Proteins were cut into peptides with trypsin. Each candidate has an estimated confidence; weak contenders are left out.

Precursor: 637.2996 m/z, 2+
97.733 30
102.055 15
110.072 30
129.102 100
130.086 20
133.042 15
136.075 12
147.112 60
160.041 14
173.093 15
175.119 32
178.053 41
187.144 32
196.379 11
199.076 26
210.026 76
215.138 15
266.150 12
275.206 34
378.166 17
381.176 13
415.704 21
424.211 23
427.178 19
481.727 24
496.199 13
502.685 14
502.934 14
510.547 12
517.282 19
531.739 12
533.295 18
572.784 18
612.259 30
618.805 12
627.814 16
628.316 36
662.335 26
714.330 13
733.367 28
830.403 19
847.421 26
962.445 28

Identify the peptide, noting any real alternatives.
(pyro)-QSLDNAEEEKK (99%)

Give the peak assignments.
y1+ = 147.112, y2+ = 275.206, y4+ = 533.295, y5+ = 662.335, y6+ = 733.367, y7+ = 847.421, y7++ = 424.211, y8+ = 962.445, y8++ = 481.727, b4+ = 427.178, b6+ = 612.259, y1-H2O+ = 129.102, y1-NH3+ = 130.086, y7-NH3+ = 830.403, y7-NH3++ = 415.704, y10-H2O++ = 572.784, immonium E = 102.055

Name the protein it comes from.
COP1-interactive protein 1 (CIP1, F4JZY1), residues 699 to 709; it is shared, with other genes numbering 4.

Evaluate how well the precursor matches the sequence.
Calculated m/z: 637.2990; error: +1.0 ppm.

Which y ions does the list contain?
y1, y2, y4, y5, y6, y7 and y8.

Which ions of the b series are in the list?
b4 and b6.